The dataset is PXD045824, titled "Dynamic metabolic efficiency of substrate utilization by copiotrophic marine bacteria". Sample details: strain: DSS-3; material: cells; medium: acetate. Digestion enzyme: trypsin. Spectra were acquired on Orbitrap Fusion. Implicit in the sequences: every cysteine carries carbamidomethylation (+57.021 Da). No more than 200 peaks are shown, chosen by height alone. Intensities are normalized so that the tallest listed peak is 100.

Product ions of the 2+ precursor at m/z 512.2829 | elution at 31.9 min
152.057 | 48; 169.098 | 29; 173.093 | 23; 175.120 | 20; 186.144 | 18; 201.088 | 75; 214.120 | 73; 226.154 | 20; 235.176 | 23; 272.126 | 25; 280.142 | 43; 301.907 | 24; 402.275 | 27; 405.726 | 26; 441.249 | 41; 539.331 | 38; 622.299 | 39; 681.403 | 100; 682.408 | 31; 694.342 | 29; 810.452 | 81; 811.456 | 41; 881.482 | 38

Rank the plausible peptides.
AAAEAAHAAIK
Estimated probability: 0.99
Not ruled out: none

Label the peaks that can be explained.
- y4, 402.275
- y5, 539.331
- y7, 681.403
- y8, 810.452
- y8^2+, 405.726
- y9, 881.482
- y9^2+, 441.249
- b3, 214.120
- b7, 622.299
- AE-CO internal, 173.093
- AE internal, 201.088
- AAE internal, 272.126
- AAH internal, 280.142
- y7 isotope, 682.408
- y8 isotope, 811.456

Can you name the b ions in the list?
b3 and b7.

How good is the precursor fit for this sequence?
Calculated m/z: 512.2827; error: +0.3 ppm.